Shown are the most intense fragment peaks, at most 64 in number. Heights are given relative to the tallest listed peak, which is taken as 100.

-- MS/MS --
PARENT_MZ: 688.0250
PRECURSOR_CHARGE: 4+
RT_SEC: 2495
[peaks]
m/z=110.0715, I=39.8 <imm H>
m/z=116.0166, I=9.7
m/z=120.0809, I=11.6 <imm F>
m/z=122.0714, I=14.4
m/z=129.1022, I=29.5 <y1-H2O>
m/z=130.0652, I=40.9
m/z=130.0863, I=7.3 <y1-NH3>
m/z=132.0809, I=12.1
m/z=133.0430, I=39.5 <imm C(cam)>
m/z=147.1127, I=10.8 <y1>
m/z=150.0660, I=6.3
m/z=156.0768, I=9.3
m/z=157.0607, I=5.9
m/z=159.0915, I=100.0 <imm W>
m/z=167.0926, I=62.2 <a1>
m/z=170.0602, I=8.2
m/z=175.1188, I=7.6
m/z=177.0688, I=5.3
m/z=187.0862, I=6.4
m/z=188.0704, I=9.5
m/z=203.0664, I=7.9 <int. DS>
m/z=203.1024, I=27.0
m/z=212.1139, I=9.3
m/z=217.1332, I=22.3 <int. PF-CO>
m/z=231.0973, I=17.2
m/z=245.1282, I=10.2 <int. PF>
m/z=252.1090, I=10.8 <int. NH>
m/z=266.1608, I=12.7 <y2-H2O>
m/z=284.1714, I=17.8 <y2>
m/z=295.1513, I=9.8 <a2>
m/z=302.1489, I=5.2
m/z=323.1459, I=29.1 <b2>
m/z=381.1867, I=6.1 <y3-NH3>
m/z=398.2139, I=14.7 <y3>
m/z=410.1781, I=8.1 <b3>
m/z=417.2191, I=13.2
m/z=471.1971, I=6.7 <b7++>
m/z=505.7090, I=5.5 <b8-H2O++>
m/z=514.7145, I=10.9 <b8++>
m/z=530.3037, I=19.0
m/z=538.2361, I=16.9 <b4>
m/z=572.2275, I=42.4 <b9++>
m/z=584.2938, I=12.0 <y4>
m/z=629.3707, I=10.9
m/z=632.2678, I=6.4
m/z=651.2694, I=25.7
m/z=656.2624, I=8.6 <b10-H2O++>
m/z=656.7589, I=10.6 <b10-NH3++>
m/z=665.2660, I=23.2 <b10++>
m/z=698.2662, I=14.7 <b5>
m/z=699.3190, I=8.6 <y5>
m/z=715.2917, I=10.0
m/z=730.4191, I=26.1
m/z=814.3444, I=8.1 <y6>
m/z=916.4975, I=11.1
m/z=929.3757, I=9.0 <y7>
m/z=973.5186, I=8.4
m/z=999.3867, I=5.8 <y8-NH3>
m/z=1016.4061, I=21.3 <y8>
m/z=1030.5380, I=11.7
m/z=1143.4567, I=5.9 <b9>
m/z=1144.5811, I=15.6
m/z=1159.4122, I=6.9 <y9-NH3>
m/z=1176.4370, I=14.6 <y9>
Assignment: [Carbamidomethyl]-HQSQC[Carbamidomethyl]KDSDWPFC[Carbamidomethyl]SDDDWNHK
Conf.: 0.60
Alternatives: H[Carbamidomethyl]QSQC[Carbamidomethyl]KDSDWPFC[Carbamidomethyl]SDDDWNHK (0.15); none of these (0.25)
Positional isomers that this scan does not fully resolve.
Neutral mass: 2748.071 Da

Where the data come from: The sample comes from Mus musculus. Citrated plasma diluted, heparin affinity chromatography, 2 M NaCl eluate adsorbed on StrataClean beads, on-bead trypsin digestion, yeast enolase spike; nanoLC C18 2 h gradient, Q Exactive top10 data-dependent acquisition, Top3 label-free quantification. Conditions of this sample: strain: CD1; material: plasma; extract: heparin-bound fraction; health: normal pancreas. The peptides result from digestion with trypsin. The spectra were recorded on Q Exactive.